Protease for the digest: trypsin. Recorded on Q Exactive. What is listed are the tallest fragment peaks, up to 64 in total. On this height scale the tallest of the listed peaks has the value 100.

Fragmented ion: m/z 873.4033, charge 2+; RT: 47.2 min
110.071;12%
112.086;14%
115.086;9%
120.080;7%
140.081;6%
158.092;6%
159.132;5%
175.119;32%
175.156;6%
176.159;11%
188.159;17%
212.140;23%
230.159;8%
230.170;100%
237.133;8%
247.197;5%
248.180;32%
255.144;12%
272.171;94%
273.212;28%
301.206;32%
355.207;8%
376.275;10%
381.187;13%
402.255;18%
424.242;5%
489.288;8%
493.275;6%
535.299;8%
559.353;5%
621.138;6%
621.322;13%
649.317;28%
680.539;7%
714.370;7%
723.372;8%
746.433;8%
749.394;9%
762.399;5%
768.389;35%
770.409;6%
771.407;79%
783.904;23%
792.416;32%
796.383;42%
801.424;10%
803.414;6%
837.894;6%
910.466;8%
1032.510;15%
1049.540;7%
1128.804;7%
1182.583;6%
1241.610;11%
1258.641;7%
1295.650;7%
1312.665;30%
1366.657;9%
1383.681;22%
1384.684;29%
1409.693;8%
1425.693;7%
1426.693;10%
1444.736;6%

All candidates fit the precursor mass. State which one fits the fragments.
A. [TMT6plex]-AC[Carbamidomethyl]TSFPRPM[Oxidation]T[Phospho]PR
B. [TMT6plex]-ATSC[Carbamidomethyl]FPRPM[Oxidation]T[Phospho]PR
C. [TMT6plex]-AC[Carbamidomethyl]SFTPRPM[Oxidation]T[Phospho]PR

It is B, [TMT6plex]-ATSC[Carbamidomethyl]FPRPM[Oxidation]T[Phospho]PR. Matched b and y ions per candidate: 6 for A, 8 for B and 5 for C.

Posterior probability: 0.99
Assigned peaks:
175.119 → y_1
272.171 → y_2
301.206 → b_1
402.255 → b_2
489.288 → b_3
649.317 → b_4
796.383 → b_5
1049.540 → b_7
158.092 → y_1-17
255.144 → y_2-17
355.207 → y_3-98
1032.510 → b_7-17
273.212 → a_1
621.322 → a_4
768.389 → a_5
112.086 → Imm-R-17
120.080 → Imm-F
230.170 → whole tag